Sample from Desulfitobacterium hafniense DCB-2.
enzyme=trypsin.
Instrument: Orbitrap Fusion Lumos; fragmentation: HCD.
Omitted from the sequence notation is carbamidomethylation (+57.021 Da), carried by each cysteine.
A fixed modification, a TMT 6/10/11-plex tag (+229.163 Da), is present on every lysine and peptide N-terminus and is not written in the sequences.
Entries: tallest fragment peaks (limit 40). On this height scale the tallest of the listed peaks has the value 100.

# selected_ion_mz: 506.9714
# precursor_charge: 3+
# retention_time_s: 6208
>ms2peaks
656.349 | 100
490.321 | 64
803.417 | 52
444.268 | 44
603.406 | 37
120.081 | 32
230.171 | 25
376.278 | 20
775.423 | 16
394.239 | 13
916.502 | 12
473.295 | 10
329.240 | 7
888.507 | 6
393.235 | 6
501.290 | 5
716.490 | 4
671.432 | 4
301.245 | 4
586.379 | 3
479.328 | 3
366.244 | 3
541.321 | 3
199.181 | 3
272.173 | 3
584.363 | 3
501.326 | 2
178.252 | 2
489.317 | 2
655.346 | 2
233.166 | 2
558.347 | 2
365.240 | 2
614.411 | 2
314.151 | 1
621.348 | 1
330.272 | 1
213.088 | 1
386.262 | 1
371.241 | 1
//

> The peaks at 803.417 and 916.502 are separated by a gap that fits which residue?
The residue matching the gap of 113.085 is leucine or isoleucine (L/I), residue mass 113.084.

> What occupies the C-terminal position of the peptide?
Lysine [K].

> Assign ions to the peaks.
376.278 (y1), 490.321 (y2), 603.406 (y3), 716.490 (y4), 329.240 (b1), 444.268 (b2), 541.321 (b3), 656.349 (b4), 803.417 (b5), 916.502 (b6), 473.295 (y2-NH3), 586.379 (y3-NH3), 301.245 (a1), 775.423 (a5), 888.507 (a6), 213.088 (int DP), 120.081 (F immonium), 230.171 (cleaved tag)

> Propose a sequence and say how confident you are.
VDPDFLLNK
Match probability: 0.99

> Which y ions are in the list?
y1, y2, y3 and y4.